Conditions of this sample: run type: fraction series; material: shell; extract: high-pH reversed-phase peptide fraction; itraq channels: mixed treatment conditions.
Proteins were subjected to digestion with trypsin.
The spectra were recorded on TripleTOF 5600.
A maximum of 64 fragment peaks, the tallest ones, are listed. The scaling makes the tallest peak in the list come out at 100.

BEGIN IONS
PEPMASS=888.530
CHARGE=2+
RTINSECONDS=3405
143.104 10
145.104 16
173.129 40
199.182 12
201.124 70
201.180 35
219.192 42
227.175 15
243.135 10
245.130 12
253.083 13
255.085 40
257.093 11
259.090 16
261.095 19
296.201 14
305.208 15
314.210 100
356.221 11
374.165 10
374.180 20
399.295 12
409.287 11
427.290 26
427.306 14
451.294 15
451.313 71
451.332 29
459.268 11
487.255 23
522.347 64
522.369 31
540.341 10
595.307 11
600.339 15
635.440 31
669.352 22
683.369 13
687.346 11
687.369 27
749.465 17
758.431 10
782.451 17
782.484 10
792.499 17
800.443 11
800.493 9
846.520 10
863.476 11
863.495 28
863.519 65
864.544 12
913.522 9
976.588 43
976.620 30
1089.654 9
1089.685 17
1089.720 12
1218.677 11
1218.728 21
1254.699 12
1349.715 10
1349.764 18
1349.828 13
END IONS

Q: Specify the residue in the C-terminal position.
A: Lysine, symbol K.

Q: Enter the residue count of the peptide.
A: 13 residues in total.

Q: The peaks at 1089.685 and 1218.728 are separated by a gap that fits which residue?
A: Spacing 129.043 -> glutamate (E), residue mass 129.043.

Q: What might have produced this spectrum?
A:
  TVLIMELINNIAK[+304.2054], probability 0.99

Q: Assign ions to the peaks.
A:
b3 314.210
y1 451.313
b2 201.124
y5 863.519
y2 522.347
a2 173.129
y3 635.440
y6 976.620
b6 687.369
b4 427.290
internal LIME 487.255
b6-H2O 669.352
y8 1218.728
y9 1349.764
b7-H2O 782.451
y4 749.465
y7 1089.685
internal LI 227.175
cleaved tag 305.208
b3-H2O 296.201
internal IM 245.130
a4 399.295
b11 1254.699
b7 800.443
b4-H2O 409.287
b8 913.522

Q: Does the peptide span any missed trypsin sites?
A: Missed sites: 0.